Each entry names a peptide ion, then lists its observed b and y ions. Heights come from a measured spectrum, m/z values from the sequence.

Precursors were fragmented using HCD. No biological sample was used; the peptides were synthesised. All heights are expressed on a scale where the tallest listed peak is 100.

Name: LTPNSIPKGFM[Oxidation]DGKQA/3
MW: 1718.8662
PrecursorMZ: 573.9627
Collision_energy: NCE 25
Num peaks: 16
215.14 35 b2
218.11 5 y2
333.15 1 y6^2+
346.21 1 y3
403.23 5 y4
513.27 1 b5
518.26 3 y5
547.77 31 y10^2+
604.31 7 y11^2+
647.83 27 y12^2+
665.29 1 y6
704.85 22 y13^2+
753.37 100 y14^2+
803.90 3 y15^2+
869.38 2 y8
1094.53 7 y10

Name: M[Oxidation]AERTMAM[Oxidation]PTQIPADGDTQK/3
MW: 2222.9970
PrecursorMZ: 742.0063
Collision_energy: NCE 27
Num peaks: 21
376.22 3 y3
404.18 4 b7^2+
416.20 24 y8^2+
472.74 3 y9^2+
477.70 19 b8^2+
548.27 5 y5
576.75 11 b10^2+
635.82 11 y12^2+
640.78 11 b11^2+
663.29 8 y6
697.32 20 b12^2+
709.34 7 y13^2+
807.35 9 b7
831.38 100 y8
944.47 12 y9
954.38 44 b8
1072.53 7 y10
1152.48 4 b10
1270.63 6 y12
1280.54 6 b11
1393.63 8 b12

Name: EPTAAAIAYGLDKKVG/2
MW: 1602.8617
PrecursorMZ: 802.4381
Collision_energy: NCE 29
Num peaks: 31
175.11 4 y2
227.10 7 b2
303.20 29 y3
328.15 8 b3
399.19 14 b4
431.30 52 y4
470.22 28 b5
532.31 6 y10^2+
541.26 45 b6
546.32 19 y5
567.83 6 y11^2+
603.35 7 y12^2+
638.87 5 y13^2+
654.35 20 b7
659.41 5 y6
689.39 11 y14^2+
715.39 14 b14^2+
716.43 43 y7
725.38 17 b8
737.92 28 y15^2+
764.92 38 b15^2+
879.49 45 y8
888.45 7 b9
945.47 5 b10
950.53 100 y9
1063.61 59 y10
1134.65 71 y11
1173.58 5 b12
1205.69 40 y12
1276.73 18 y13
1377.77 14 y14

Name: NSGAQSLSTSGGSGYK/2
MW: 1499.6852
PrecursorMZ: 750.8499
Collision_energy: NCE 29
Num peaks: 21
147.11 7 y1
202.08 45 b2
259.10 37 b3
310.18 3 y2
330.14 37 b4
367.20 6 y3
458.20 18 b5
511.25 5 y5
545.23 8 b6
568.27 19 y6
655.30 26 y7
658.32 7 b7
693.83 7 y15^2+
745.35 7 b8
756.35 32 y8
843.38 100 y9
956.47 47 y10
1043.50 93 y11
1171.56 41 y12
1242.60 12 y13
1299.62 19 y14

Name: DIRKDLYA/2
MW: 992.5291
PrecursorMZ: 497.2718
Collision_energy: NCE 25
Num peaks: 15
229.12 5 b2
253.12 26 y2
314.67 2 b5^2+
366.20 2 y3
371.22 6 b6^2+
383.22 2 y6^2+
385.22 3 b3
439.76 100 y7^2+
452.75 78 b7^2+
513.31 5 b4
609.32 1 y5
628.34 13 b5
741.43 22 b6
765.43 2 y6
904.49 2 b7

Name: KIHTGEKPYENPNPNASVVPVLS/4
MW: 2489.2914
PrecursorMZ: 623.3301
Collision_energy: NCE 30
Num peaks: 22
106.05 33 y1
110.07 11 Imm-H
219.13 69 y2
242.19 4 b2
379.25 6 b3
415.26 29 y4
503.59 10 b13^3+
573.95 18 b15^3+
592.31 11 b10^2+
597.63 39 b16^3+
626.64 12 b17^3+
649.33 45 b11^2+
666.36 5 b6
697.86 8 b12^2+
754.88 100 b13^2+
794.45 6 b7
803.40 7 b14^2+
860.43 20 b15^2+
895.94 19 b16^2+
939.46 40 b17^2+
988.99 62 b18^2+
1038.53 50 b19^2+